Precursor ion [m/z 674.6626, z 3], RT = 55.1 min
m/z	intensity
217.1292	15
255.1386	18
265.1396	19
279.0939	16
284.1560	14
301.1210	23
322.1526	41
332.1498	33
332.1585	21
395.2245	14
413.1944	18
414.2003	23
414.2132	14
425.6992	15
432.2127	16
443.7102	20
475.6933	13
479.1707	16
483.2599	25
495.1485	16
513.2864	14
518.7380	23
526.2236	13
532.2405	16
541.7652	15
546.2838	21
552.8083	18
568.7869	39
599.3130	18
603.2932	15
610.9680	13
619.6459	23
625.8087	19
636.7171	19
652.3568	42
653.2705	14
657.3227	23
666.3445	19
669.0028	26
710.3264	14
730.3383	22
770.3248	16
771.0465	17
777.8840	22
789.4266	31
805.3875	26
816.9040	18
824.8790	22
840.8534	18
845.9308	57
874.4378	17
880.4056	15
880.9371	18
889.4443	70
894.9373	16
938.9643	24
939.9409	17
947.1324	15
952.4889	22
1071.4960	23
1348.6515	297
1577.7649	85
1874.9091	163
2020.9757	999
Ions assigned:
- 217.1292: a2
- 332.1585: b3
- 395.2245: y3
- 546.2838: b5
- 568.7869: y10^2
- 625.8087: y11^2
- 652.3568: y6
- 657.3227: b6-H2O
- 669.0028: precursor-NH3^3
- 730.3383: y13-NH3^2
- 789.4266: y7
- 805.3875: b15-H2O^2
- 845.9308: y15^2
- 880.9371: y16-NH3^2
- 889.4443: y16^2
- 952.4889: y8
- 1577.7649: y14
- 1874.9091: y17
ID: FPSLTEPNPSYHGISFTK
Chance of being right: 0.99
Could also be: none
Elemental formula: C94H136N22O28 | Share of listed intensity explained: 25%

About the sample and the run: The digestion used trypsin.